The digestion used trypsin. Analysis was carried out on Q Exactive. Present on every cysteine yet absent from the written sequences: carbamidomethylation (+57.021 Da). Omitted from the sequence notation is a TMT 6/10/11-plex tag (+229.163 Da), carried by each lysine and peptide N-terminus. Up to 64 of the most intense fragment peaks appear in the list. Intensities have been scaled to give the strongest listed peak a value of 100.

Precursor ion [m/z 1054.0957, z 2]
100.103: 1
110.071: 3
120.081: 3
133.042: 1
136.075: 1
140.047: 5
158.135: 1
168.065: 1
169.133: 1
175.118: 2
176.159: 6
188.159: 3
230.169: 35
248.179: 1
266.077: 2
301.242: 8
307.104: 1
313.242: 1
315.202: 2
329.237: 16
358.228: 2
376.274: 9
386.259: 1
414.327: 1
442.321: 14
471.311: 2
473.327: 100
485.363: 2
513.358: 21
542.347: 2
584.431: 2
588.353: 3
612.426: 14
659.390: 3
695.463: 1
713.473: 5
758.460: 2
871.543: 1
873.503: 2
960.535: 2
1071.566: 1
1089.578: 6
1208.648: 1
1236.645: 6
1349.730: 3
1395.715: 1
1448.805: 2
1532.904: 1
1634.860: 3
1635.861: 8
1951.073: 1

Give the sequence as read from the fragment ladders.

A neutral mass of 2106.177 Da follows from the precursor at m/z 1054.0957 with charge 2+.

With water plus a proton (19.018) as the starting point, the y ladder from the C-terminus reads:
y1 376.274: +357.256 = K(+229.16)
y2 473.327: +97.053 = P
y3 588.353: +115.026 = D
y4 659.390: +71.037 = A
y5 758.460: +99.070 = V
y6 871.543: +113.083 = L/I
How far from the last y ion to MH+? 1235.64 = a gap, not read here

We read the b series from the N-terminus, starting from a proton (1.007):
b1 329.237: +328.230 = V with the terminal +229.16
b2 442.321: +113.084 = L/I
b3 513.358: +71.037 = A
b4 612.426: +99.068 = V
b5 713.473: +101.047 = T
b6 873.503: +160.030 = C(+57.02)
b7 960.535: +87.032 = S
b8 1089.578: +129.043 = E
b9 1236.645: +147.067 = F
b10 1349.730: +113.085 = L/I
b11 1448.805: +99.075 = V
b13 1634.860: +186.055 = a gap, perhaps A + D, or E + G
Between the last b ion and the whole peptide (MH+ - H2O): 454.31 = a gap, perhaps K(+229.16) + P

VLAVTCSEFIVADPK, calculated mass 2106.180 Da, is the peptide that was matched. The ladders do not distinguish L from I.

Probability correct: 99%
Ions assigned: 376.274: y1 +K, 473.327: y2 +P, 588.353: y3 +D, 659.390: y4 +A, 758.460: y5 +V, 871.543: y6 +I, 329.237: b1 +V, 442.321: b2 +L, 513.358: b3 +A, 612.426: b4 +V, 713.473: b5 +T, 873.503: b6 +C, 960.535: b7 +S, 1089.578: b8 +E, 1236.645: b9 +F, 1349.730: b10 +I, 1448.805: b11 +V, 1634.860: b13 +AD, 695.463: b5-H2O, 1071.566: b8-H2O, 301.242: a1, 414.327: a2, 485.363: a3, 584.431: a4, 1208.648: a9, 120.081: immonium F, 133.042: immonium C(cam), 230.169: intact tag